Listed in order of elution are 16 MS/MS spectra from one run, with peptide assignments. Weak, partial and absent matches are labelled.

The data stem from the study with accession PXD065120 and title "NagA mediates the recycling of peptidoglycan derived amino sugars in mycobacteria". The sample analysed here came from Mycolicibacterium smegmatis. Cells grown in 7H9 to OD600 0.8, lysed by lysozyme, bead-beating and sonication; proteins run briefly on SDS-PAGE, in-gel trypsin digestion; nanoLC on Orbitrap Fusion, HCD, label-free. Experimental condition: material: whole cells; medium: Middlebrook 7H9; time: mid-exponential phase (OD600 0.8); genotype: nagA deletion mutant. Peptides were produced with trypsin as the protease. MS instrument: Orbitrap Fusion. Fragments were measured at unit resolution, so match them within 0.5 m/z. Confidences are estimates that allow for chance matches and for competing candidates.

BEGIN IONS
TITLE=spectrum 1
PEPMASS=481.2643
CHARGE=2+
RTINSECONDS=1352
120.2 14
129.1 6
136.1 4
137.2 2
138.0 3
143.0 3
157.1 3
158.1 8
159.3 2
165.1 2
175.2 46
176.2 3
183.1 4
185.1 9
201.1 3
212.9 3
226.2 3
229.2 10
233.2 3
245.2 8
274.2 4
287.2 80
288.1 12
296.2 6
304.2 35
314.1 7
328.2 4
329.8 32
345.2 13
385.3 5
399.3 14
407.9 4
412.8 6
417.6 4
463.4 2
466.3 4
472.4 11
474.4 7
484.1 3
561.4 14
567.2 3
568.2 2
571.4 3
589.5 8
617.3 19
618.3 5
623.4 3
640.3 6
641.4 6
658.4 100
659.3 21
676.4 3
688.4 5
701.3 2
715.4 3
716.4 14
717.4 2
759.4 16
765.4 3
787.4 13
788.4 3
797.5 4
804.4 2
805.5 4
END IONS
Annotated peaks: 157.1: y1-H2O; 158.1: y1-NH3; 175.2: y1; 229.2: y2-NH3; 287.2: b2-NH3; 304.2: b2; 328.2: y3-NH3; 329.8: y6++; 345.2: y3; 472.4: precursor-H2O++; 561.4: y5; 617.3: b5; 618.3: b5 13C; 640.3: y6-H2O; 641.4: y6-NH3; 658.4: y6; 659.3: y6 13C; 688.4: a6; 716.4: b6; 717.4: b6 13C; 759.4: a7; 787.4: b7; 788.4: b7 13C; 797.5: y7-NH3
Peptide: FRPSEVAR - 99%
Modified residues: none
Molecular formula: C42H68N14O12
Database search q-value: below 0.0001

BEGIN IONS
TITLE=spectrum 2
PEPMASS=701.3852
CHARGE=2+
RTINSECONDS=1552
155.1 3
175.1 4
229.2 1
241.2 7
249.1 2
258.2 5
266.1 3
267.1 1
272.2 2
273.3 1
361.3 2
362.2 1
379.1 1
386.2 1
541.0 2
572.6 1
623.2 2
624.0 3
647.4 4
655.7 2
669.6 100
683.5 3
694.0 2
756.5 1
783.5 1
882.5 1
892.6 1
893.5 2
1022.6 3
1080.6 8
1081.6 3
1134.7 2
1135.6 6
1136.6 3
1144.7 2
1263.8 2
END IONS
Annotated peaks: 175.1: y1; 241.2: b2-NH3; 258.2: b2; 683.5: b7; 1144.7: y12
Peptide: TRPTVGAM(ox)AVGVAR - 90%
Modified residues: oxidation on M8
Molecular formula: C58H104N20O18S
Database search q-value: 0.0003

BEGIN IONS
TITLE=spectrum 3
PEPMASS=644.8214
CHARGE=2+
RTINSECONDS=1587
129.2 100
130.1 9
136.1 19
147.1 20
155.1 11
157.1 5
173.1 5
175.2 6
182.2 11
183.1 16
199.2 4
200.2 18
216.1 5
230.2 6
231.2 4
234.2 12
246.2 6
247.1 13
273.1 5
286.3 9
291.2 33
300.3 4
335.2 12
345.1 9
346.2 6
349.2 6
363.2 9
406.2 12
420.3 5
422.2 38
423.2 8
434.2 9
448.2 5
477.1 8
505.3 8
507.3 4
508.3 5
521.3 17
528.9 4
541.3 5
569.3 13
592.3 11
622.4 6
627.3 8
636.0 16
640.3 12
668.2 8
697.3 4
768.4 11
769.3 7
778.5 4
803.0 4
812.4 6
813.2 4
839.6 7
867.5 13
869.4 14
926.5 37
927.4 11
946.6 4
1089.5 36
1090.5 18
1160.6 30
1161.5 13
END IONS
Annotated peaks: 129.2: y1-H2O; 136.1: imm(Y); 147.1: y1; 182.2: b2-H2O; 183.1: b2-NH3; 200.2: b2; 234.2: y2; 273.1: y3-H2O; 291.2: y3; 335.2: a3; 345.1: b3-H2O; 363.2: b3; 420.3: b4; 422.2: y4; 423.2: y4 13C; 434.2: b9++; 477.1: b5; 521.3: y5; 592.3: y6; 636.0: precursor-H2O++; 697.3: b7; 768.4: b8; 769.3: b8 13C; 812.4: y8; 813.2: y8 13C; 867.5: b9; 869.4: y9; 926.5: y10; 927.4: y10 13C; 1089.5: y11; 1090.5: y11 13C; 1160.6: y12; 1161.5: y12 13C
Peptide: KAYGGGYAVMGSK - 99%
Modified residues: none
Molecular formula: C57H89N15O17S
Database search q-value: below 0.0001

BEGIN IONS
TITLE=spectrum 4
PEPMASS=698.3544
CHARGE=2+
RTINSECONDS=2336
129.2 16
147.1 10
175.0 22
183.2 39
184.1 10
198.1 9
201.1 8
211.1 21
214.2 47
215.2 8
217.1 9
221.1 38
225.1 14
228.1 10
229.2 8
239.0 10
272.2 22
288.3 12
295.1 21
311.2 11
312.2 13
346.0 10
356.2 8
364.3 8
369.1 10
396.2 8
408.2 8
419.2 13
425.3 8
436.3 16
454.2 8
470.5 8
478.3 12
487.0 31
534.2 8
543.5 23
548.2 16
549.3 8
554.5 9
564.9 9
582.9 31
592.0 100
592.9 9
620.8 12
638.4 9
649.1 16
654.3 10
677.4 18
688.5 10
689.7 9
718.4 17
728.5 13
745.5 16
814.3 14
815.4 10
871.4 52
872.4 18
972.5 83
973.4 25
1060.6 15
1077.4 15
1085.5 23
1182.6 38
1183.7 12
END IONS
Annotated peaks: 175.0: y1; 214.2: b2; 272.2: y2; 311.2: b3; 396.2: a4; 408.2: y6++; 419.2: y3; 436.3: y7++; 487.0: y8++; 543.5: y9++; 548.2: y4; 582.9: y10-H2O++; 592.0: y10++; 677.4: y5; 814.3: y6; 871.4: y7; 872.4: y7 13C; 972.5: y8; 973.4: y8 13C; 1085.5: y9; 1182.6: y10; 1183.7: y10 13C
Peptide: VNPLTGHEEFPR - 99%
Modified residues: none
Molecular formula: C62H94N18O19
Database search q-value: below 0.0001

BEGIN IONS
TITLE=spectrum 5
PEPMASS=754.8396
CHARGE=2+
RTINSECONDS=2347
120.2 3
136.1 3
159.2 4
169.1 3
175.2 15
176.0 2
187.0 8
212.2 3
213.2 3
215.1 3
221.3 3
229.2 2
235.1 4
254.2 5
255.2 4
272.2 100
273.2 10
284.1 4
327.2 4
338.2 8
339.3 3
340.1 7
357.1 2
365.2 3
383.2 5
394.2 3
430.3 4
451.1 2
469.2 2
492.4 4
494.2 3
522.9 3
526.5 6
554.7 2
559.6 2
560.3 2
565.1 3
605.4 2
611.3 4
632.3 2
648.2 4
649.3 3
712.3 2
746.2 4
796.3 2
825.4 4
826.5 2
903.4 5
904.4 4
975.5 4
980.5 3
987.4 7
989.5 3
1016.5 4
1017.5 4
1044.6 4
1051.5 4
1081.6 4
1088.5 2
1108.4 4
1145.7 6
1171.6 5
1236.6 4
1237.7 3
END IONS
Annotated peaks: 159.2: a2; 169.1: b2-H2O; 175.2: y1; 187.0: b2; 272.2: a3; 383.2: b4-H2O; 430.3: a5; 565.1: y4; 712.3: y5; 825.4: y6; 826.5: y6 13C; 1051.5: y8; 1108.4: y9
Peptide: EGITGPELM(ox)DQM(ox)R - 99%
Modified residues: oxidation on M9 and oxidation on M12
Molecular formula: C60H101N17O24S2
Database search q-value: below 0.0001

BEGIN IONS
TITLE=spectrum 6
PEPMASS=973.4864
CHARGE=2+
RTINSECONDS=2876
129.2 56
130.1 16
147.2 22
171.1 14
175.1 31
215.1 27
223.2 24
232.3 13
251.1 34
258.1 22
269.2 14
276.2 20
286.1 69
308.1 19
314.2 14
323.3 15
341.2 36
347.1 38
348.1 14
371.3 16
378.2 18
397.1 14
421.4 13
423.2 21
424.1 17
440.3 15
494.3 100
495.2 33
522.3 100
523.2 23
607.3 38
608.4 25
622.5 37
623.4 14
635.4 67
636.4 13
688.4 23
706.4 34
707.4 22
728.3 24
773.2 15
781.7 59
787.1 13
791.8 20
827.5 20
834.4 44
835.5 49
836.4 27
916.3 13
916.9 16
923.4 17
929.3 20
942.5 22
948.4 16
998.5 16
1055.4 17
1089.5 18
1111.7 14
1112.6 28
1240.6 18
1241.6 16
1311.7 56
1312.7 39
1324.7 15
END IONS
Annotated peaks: 129.2: y1-H2O; 147.2: y1; 215.1: b2; 258.1: a3 or y2-H2O; 276.2: y2; 286.1: b3; 347.1: y3; 494.3: y4; 495.2: y4 13C; 522.3: b5; 523.2: b5 13C; 622.5: y5; 623.4: y5 13C; 635.4: b6; 636.4: b6 13C; 688.4: b7-H2O; 706.4: b7; 781.7: y13++; 834.4: y7; 835.5: b8; 836.4: b8 13C; 948.4: y8; 998.5: b9; 1111.7: y9; 1112.6: b10; 1240.6: y10; 1241.6: y10 13C; 1311.7: y11; 1312.7: y11 13C; 1324.7: b12
Peptide: VDAVHIAEYNPDKFAEK - 99%
Modified residues: none
Molecular formula: C88H132N22O28
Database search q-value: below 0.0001

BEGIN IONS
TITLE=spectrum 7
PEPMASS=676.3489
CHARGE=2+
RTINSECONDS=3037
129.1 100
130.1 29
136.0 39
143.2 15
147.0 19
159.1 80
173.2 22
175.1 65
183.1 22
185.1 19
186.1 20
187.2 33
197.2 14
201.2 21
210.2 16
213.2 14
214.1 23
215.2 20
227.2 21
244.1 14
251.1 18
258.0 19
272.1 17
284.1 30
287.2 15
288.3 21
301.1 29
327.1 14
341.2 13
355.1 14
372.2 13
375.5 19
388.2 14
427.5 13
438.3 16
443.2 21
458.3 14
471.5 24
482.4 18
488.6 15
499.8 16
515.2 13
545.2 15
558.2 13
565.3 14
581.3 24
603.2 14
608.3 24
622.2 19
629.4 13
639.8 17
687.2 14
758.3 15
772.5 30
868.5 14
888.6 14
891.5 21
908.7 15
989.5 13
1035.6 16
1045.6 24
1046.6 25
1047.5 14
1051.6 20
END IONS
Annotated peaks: 136.0: imm(Y); 284.1: b2-NH3; 301.1: b2; 355.1: b3-NH3; 372.2: b3; 443.2: a4; 581.3: y6; 891.5: b7-NH3; 1051.6: y10
Peptide: WNAVYHHIAAGL - 90%
Modified residues: none
Molecular formula: C64H90N18O15
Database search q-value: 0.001

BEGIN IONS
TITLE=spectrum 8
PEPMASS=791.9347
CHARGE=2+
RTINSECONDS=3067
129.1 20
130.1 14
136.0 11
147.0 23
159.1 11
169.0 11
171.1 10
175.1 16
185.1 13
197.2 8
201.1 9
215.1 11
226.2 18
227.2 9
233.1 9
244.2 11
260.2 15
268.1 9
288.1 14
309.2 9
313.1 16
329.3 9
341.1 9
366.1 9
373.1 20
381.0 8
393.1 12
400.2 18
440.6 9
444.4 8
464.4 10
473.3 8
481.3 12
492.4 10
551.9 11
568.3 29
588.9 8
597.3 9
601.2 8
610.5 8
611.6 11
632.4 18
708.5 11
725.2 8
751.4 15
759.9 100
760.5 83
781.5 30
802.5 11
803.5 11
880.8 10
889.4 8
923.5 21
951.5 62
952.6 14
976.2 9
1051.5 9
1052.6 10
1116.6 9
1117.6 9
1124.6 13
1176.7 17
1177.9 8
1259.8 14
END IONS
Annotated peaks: 129.1: a1 or y1-H2O; 147.0: y1; 197.2: b2-NH3; 260.2: y2; 309.2: b3-H2O; 464.4: y4; 588.9: b12++; 632.4: y6; 781.5: b7; 802.5: y8; 923.5: a9; 951.5: b9; 952.6: b9 13C; 1176.7: b12; 1177.9: b12 13C
Peptide: RGLPIEDVAPAGM(ox)LK - 99%
Modified residues: oxidation on M13
Molecular formula: C69H119N19O21S
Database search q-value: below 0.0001

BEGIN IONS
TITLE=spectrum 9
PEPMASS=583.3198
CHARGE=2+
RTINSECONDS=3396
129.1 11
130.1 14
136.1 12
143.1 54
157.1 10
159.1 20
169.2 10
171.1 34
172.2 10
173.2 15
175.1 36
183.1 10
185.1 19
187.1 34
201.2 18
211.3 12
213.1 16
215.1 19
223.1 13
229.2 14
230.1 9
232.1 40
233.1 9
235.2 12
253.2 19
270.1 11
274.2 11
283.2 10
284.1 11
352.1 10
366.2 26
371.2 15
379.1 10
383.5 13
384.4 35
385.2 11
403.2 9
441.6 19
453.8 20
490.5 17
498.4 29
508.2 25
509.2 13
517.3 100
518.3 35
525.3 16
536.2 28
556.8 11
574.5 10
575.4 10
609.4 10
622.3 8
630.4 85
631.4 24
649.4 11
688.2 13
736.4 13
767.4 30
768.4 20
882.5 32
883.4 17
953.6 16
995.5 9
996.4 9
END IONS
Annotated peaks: 143.1: a2; 157.1: y1-H2O; 171.1: b2; 175.1: y1; 215.1: y2-NH3; 232.1: y2; 284.1: b3; 371.2: a4; 384.4: y7++; 498.4: y9++; 517.3: y5; 518.3: y5 13C; 536.2: b5; 574.5: precursor-H2O++; 630.4: y6; 649.4: b6; 767.4: y7; 882.5: y8; 883.4: y8 13C; 995.5: y9
Peptide: GLLDHLGVEGR - 99%
Modified residues: none
Molecular formula: C50H84N16O16
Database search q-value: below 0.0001

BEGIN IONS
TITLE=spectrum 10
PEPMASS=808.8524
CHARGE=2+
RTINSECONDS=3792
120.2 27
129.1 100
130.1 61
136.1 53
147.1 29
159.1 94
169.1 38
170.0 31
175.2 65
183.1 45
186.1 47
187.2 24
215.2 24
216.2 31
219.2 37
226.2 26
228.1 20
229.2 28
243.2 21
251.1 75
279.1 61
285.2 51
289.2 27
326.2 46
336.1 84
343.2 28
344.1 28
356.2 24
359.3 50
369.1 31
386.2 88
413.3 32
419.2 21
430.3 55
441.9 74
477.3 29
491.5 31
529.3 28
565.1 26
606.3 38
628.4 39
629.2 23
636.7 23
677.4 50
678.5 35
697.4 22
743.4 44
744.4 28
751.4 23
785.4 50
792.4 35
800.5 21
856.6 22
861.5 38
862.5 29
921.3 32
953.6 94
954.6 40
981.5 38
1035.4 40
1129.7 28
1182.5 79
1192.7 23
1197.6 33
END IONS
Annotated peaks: 120.2: imm(F); 136.1: imm(Y); 175.2: y1; 251.1: a2; 279.1: b2; 289.2: y2; 336.1: b3; 386.2: y3; 606.3: y5; 677.4: y6; 751.4: y13++; 792.4: y7; 921.3: y8; 1035.4: y9; 1182.5: y10
Peptide: DYGVFNEDAGYPNR - 99%
Modified residues: none
Molecular formula: C71H97N19O25
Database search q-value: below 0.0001

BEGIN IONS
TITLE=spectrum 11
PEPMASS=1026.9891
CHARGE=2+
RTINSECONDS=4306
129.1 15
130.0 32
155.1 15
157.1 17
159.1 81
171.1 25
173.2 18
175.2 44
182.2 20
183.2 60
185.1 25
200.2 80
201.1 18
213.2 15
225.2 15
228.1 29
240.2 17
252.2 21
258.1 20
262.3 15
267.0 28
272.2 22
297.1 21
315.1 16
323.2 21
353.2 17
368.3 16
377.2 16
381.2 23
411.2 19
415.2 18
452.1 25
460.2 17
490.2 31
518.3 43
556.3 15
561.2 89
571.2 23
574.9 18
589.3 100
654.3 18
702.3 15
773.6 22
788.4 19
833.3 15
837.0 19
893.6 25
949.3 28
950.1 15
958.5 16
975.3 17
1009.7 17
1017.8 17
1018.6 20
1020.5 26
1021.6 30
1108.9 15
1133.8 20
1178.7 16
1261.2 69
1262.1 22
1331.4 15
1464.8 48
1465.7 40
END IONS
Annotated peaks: 157.1: y1-H2O; 159.1: imm(W); 175.2: y1; 267.0: b2; 353.2: a4; 381.2: b4; 460.2: y4; 490.2: a5; 518.3: b5; 561.2: a6; 571.2: b6-H2O; 589.3: b6; 833.3: b8; 837.0: y15++; 958.5: y18++; 1020.5: y9; 1464.8: y13; 1465.7: y13 13C
Peptide: HEGGHAPFSLAWMTAVGER - 99%
Modified residues: none
Molecular formula: C91H133N27O26S
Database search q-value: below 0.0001

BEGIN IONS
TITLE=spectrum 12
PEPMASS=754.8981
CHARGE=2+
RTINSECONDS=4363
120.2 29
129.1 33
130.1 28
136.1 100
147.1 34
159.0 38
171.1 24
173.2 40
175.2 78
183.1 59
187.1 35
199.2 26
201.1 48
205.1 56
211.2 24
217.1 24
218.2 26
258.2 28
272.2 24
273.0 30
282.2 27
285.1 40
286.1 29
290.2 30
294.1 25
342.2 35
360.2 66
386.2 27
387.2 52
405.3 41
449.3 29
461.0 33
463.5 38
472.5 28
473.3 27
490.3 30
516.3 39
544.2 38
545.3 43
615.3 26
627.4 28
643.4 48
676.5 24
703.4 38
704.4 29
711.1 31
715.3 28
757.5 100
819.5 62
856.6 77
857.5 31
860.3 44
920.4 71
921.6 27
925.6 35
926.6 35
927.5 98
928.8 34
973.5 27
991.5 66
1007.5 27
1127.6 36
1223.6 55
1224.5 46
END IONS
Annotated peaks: 175.2: y1; 187.1: b2-H2O; 205.1: b2; 290.2: a3; 387.2: b4-H2O; 405.3: b4; 461.0: y9++; 473.3: y4; 490.3: a5; 819.5: y8; 920.4: y9; 921.6: y9 13C; 973.5: y10-H2O; 991.5: y10
Peptide: FGLSLATGAAM(ox)NAIR - 99%
Modified residues: oxidation on M11
Molecular formula: C65H109N19O20S
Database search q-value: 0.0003

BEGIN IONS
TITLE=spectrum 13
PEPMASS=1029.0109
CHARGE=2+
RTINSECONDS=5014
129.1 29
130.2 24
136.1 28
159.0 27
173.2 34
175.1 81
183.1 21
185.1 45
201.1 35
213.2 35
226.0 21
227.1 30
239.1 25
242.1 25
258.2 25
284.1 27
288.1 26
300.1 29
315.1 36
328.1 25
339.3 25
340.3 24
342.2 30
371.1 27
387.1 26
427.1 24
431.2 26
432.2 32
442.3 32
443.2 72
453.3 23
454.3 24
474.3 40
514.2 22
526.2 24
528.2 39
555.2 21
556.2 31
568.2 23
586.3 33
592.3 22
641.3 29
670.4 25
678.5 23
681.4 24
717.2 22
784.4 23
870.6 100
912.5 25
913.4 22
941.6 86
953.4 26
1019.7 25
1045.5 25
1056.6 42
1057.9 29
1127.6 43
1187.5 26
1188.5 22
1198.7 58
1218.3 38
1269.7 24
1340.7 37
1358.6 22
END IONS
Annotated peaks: 173.2: a2; 175.1: y1; 183.1: b2-H2O; 201.1: b2; 258.2: b3; 288.1: y2; 328.1: b4-NH3; 432.2: a5; 474.3: y4; 555.2: b6-H2O; 586.3: y5-NH3; 717.2: b8; 870.6: y8; 912.5: b11-H2O; 941.6: y9; 1056.6: y10; 1127.6: y11; 1187.5: b14; 1188.5: b14 13C; 1198.7: y12; 1269.7: y13; 1340.7: y14
Peptide: AEGSDLGSAAAADAPGLESVLR - 99%
Modified residues: none
Molecular formula: C85H141N25O34
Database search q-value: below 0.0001

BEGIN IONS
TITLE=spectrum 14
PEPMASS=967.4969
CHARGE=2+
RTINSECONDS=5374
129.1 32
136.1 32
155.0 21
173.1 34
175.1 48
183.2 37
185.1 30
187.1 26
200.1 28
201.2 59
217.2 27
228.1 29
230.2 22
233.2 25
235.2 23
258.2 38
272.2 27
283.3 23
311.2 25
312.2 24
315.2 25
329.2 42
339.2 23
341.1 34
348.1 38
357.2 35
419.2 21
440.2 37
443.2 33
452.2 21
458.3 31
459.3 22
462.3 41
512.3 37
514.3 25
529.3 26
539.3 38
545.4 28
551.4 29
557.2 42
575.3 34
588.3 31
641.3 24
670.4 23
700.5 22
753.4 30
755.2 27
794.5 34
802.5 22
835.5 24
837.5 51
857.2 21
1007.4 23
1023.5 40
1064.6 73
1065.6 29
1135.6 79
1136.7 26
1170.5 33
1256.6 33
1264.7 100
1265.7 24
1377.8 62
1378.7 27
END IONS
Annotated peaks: 136.1: imm(Y); 173.1: a2; 175.1: y1; 183.2: b2-H2O; 201.2: b2; 440.2: b4-H2O; 458.3: b4; 462.3: y4; 529.3: a5; 539.3: b5-H2O; 557.2: b5; 575.3: y5; 670.4: b6; 837.5: y7; 1064.6: y10; 1065.6: y10 13C; 1135.6: y11; 1136.7: y11 13C; 1264.7: y12; 1265.7: y12 13C; 1377.8: y13; 1378.7: y13 13C
Peptide: EAEQVIEAGGLYVLGTER - 99%
Modified residues: none
Molecular formula: C84H136N22O30
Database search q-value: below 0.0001

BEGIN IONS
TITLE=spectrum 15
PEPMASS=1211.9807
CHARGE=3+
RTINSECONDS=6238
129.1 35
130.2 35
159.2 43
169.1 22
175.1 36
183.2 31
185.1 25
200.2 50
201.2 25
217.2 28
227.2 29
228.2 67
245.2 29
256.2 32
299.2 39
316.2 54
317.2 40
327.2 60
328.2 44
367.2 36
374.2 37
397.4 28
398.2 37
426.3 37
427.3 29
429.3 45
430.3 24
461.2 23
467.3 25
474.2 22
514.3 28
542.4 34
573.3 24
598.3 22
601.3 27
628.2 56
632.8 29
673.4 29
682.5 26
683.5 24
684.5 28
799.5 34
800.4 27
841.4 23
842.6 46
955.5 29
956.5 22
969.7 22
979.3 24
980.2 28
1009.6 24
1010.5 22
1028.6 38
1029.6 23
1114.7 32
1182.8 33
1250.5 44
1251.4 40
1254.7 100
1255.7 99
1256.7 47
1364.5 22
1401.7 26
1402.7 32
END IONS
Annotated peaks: 159.2: imm(W); 175.1: y1; 183.2: b2-H2O; 228.2: y2-H2O; 316.2: b3; 374.2: y3; 429.3: b4; 542.4: b5; 598.3: b10++; 601.3: y5; 799.5: b7; 842.6: y8; 1009.6: b9; 1028.6: y10; 1029.6: y10 13C; 1254.7: y12; 1255.7: y12 13C; 1401.7: y13
Peptide: ISDLLKEPLWSVVQAQPSAAVFPEGEGLAQVQAR - 90%
Modified residues: none
Molecular formula: C164H261N43O50
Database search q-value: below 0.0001

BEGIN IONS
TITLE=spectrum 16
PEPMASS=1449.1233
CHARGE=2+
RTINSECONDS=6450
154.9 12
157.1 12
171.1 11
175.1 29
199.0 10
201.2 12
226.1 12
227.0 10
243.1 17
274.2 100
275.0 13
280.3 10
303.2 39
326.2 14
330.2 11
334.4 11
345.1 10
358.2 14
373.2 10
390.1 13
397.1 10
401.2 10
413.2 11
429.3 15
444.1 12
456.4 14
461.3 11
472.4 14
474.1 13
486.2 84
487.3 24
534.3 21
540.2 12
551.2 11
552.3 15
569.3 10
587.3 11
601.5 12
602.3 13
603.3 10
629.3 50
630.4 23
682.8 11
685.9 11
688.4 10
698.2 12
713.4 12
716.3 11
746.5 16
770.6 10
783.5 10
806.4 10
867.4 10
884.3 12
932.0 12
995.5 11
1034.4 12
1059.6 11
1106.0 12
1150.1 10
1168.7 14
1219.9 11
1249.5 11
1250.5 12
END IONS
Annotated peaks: 157.1: y1-H2O; 175.1: y1; 226.1: b3-NH3; 243.1: b3; 274.2: y2; 413.2: b5-H2O; 486.2: y4; 487.3: y4 13C; 716.3: y6; 746.5: b8; 1150.1: y19++; 1249.5: y11
Peptide: GNAMGPAFWEEM(ox)PDVFGTLDDDPDVR - 65% or GNAM(ox)GPAFWEEMPDVFGTLDDDPDVR - 25%
Same sequence; the site is what is uncertain.